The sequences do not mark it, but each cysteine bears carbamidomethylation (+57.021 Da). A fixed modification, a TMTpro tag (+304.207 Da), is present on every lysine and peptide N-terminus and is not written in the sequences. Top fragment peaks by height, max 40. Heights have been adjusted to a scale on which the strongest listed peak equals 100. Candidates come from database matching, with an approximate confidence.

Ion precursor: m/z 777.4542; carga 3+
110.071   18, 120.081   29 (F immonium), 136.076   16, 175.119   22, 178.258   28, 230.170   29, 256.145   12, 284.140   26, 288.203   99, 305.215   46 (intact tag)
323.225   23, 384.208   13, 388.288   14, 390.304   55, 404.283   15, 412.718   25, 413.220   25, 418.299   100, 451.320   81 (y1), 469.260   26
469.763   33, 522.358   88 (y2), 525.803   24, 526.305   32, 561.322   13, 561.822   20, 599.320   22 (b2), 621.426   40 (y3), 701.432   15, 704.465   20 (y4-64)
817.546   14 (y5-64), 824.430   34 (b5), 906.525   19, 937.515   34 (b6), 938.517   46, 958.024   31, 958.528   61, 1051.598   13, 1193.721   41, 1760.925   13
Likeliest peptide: FM(+15.99)PAGLIAGASLLM(+15.99)VAK (0.90)
PTMs: oxidation on M2 and oxidation on M14
Molecular formula: C94[13C]14H182N20[15N]4O27S2
Calculated monoisotopic mass: 2329.3399 Da
Precursor error: +0.4 ppm
Matched intensity: 31%
Cleavages seen: 6 of 16
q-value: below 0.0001
Protein: Transmembrane protein 14C (Tmem14c, Q9CQN6)
Location: 87-103
Protein's organism: Mus musculus
Precursor neutral mass: 2329.341 Da

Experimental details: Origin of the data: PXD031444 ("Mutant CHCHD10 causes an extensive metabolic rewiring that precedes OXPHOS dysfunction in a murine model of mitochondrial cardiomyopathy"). Sample organism: Mus musculus. The protein sample was treated with trypsin for digestion. Acquired on Orbitrap Fusion Lumos with HCD.